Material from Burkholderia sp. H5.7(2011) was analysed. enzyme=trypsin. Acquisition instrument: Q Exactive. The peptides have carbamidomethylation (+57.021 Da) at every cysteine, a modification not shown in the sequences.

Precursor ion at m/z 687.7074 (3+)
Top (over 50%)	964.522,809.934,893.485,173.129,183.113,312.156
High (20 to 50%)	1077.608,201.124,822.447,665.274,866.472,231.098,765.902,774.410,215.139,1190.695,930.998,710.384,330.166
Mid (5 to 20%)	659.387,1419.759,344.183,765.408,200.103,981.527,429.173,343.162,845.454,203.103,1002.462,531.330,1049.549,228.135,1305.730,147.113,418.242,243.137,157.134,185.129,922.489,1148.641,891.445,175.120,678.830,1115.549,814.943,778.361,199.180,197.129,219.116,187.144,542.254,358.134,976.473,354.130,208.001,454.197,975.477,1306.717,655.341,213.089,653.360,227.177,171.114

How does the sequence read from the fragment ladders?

With a charge of 3+, the precursor at m/z 687.7074 amounts to 2060.100 Da as a neutral molecule.

y series, read from the C-terminus, starting from water plus a proton (19.018):
y1 147.113: +128.095 = K
y3 418.242: +271.129 = perhaps D + R (order unknown)
y4 531.330: +113.088 = L/I
y5 659.387: +128.057 = Q
y6 822.447: +163.060 = Y
y7 893.485: +71.038 = A
y8 964.522: +71.037 = A
y9 1077.608: +113.086 = L/I
y10 1190.695: +113.087 = L/I
y11 1305.730: +115.035 = D
y12 1419.759: +114.029 = N
End of the y ladder to MH+: 641.35 = unidentified residues

Series: b; read from: N-terminus; start: a proton (1.007):
b2 201.124: +200.117 = perhaps L/I + S, or T + V (order unknown)
b3 330.166: +129.042 = E

The complement of y 1419.759 lies 312.19 from b 330.166: perhaps R + R

Reading, N- to C-terminus: [gap 200.117]E[gap 312.19]NDLLAAYQL[gap 271.129]K (unresolved stretches are given as masses). L is written for L/I.

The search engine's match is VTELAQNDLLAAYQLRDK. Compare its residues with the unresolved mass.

200.117 = VT (calculated 200.116)
312.19 = LAQ (calculated 312.180)
271.129 = RD (calculated 271.128)
Its calculated mass is 2060.090 Da, and the precursor gives 2060.100.

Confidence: 99%
What each peak is:
- y_1, 147.113
- int LA-CO, 157.134
- a_2, 173.129
- b_2-H2O, 183.113
- int LA, 185.129
- int LL-CO, 199.180
- int AQ, 200.103
- b_2, 201.124
- int TE-CO, 203.103
- int TE-H2O, 213.089
- int EL-CO, 215.139
- int LL, 227.177
- int TE, 231.098
- int EL, 243.137
- b_3-H2O, 312.156
- b_3, 330.166
- int NDL, 343.162
- int TEL, 344.183
- int QND, 358.134
- y_3, 418.242
- int AQND, 429.173
- y_4, 531.330
- y_11²⁺, 653.360
- y_5, 659.387
- y_12²⁺, 710.384
- y_13-H2O²⁺, 765.408
- y_13-NH3²⁺, 765.902
- y_13²⁺, 774.410
- y_14²⁺, 809.934
- y_6, 822.447
- y_15²⁺, 866.472
- y_7, 893.485
- y_16-NH3²⁺, 922.489
- y_16²⁺, 930.998
- y_8, 964.522
- y_17²⁺, 981.527
- y_9, 1077.608
- y_10, 1190.695
- y_11, 1305.730
- y_12, 1419.759